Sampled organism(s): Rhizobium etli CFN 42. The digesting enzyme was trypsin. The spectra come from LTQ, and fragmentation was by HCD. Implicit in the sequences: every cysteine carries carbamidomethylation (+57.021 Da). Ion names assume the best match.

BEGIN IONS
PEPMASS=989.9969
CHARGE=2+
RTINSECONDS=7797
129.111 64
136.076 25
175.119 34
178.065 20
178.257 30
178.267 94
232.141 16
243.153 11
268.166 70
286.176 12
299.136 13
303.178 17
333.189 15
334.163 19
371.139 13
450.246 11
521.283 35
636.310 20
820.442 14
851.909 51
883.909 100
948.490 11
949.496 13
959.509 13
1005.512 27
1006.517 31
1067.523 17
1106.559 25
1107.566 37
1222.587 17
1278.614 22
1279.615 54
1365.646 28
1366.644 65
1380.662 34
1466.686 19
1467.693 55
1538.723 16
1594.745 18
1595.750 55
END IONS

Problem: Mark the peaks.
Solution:
  175.119 y1
  232.141 y2
  303.178 y3
  450.246 y4
  521.283 y5
  636.310 y6
  948.490 y10
  1005.512 y11
  1106.559 y12
  1278.614 y14
  1365.646 y15
  1466.686 y16
  1594.745 y18
  286.176 b3
  268.166 b3-H2O
  949.496 y10 13C
  1006.517 y11 13C

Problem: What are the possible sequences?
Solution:
  ATIVGATSGDTGGAAIDAFAGR	high, 99%